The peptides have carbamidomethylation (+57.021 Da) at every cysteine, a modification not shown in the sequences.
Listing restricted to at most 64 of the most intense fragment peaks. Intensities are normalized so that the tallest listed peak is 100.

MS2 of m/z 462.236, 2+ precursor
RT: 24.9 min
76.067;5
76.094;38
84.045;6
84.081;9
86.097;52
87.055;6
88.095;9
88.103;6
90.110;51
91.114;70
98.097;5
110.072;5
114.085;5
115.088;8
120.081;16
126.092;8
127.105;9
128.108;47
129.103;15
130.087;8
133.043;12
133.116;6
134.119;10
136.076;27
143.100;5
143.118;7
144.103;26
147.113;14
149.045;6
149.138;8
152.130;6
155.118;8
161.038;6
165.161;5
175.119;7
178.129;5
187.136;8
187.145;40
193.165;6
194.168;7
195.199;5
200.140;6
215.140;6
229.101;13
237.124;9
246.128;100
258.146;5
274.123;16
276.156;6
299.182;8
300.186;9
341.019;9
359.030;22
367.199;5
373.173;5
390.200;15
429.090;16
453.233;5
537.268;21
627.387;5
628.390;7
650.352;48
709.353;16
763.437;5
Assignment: CILFNEK [99%]
Theoretical neutral mass: 922.4582 Da | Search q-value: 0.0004
Ions assigned: 84.045 = imm(E-H2O), 84.081 = imm(K-NH3), 86.097 = imm(L/I), 87.055 = imm(N), 120.081 = imm(F), 129.103 = y1-H2O, 130.087 = y1-NH3, 133.043 = a1, 147.113 = y1, 246.128 = a2, 258.146 = y2-H2O, 274.123 = b2, 276.156 = y2, 373.173 = y3-NH3, 390.200 = y3, 453.233 = precursor-H2O++, 537.268 = y4, 650.352 = y5, 763.437 = y6

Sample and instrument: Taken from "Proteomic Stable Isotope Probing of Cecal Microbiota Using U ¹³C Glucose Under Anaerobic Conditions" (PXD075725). Proteins extracted from anaerobic cultures, FASP trypsin digestion (30 kDa filters), desalted; 1 µg peptides on XSelect CSH C18 nanoLC, 90 min gradient, Orbitrap Fusion DDA, HCD MS2 at 30,000 resolution, 5 m/z isolation window. The sample: organism: mouse cecal microbiota; treatment: 100% U-13C glucose labelling; medium: deoxygenated M9 medium with 0.3 g/L sodium thioglycolate; setting: anaerobic incubation. Protease used: trypsin. Which instrument and fragmentation? Orbitrap Fusion Lumos and HCD.